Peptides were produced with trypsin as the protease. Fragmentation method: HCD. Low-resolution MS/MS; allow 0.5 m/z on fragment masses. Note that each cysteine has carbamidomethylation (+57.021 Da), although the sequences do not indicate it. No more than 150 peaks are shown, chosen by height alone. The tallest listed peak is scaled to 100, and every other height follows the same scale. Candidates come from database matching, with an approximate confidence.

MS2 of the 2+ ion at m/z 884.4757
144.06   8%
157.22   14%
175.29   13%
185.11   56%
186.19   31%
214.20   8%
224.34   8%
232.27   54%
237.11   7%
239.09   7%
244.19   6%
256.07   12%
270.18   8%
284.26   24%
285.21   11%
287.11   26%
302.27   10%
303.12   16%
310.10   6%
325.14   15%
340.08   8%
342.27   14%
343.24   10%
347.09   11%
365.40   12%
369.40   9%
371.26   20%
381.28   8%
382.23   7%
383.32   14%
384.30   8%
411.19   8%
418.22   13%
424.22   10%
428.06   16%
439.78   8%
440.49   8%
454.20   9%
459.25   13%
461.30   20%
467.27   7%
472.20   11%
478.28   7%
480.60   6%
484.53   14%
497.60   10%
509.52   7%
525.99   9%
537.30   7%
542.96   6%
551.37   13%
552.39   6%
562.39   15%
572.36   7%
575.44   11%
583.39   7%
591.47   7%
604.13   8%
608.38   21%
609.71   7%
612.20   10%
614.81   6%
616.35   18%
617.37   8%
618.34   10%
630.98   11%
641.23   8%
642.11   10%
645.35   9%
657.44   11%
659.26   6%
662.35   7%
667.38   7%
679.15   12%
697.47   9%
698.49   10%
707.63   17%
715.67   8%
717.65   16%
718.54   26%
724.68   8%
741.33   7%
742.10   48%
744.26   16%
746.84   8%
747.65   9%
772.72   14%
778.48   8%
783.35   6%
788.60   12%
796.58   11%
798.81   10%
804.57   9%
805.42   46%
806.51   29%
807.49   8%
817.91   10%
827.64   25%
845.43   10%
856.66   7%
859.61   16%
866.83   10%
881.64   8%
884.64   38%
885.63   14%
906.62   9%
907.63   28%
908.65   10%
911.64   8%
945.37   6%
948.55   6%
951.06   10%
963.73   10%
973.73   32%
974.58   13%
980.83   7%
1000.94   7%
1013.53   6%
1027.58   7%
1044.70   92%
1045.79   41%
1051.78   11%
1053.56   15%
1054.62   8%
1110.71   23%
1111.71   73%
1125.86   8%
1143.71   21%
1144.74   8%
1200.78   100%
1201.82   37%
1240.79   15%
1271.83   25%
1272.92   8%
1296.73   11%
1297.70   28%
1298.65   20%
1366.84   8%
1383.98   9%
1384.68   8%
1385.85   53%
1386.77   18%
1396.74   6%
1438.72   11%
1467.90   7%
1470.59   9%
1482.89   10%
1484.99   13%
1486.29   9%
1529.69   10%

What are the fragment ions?
y1+ +R 175.29 | y6+ 616.35 | y7+ +T 717.65 | y8+ +A 788.60 | y9+ +A 859.61 | y10+ +N 973.73 | y11+ +A 1044.70 | y12+ +V 1143.71 | y12++ 572.36 | y13+ +G 1200.78 | y14+ +A 1271.83 | y15+ +N 1385.85 | y16+ +V 1484.99 | b2+ +AL 185.11 | b3+ +V 284.26 | b4+ +V 383.32 | b5+ +N 497.60 | b8+ +AGV 724.68 | b11+ +ANA 980.83 | b12+ +A 1051.78 | y11-NH3+ 1027.58 | y12-H2O+ 1125.86 | y16-NH3+ 1467.90 | b4-H2O+ 365.40 | b6-NH3+ 551.37 | b8-NH3+ 707.63 | a10+ 881.64 | y1-H2O+ or a2+ 157.22 | b6-NH3+ iso1 552.39 | y6+ iso1 617.37 | y10+ iso1 974.58 | y11+ iso1 1045.79 | y12+ iso1 1144.74 | y13+ iso1 1201.82 | y14+ iso1 1272.92 | y15+ iso1 1386.77

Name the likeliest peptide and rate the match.
ALVVNAGVANAATGQQGAR - confident

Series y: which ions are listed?
y1, y6, y7, y8, y9, y10, y11, y12, y13, y14, y15 and y16.

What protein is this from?
Arginine biosynthesis bifunctional protein ArgJ (argJ, Q9RTQ2), residues 71 to 89.

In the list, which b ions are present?
b2, b3, b4, b5, b8, b11 and b12.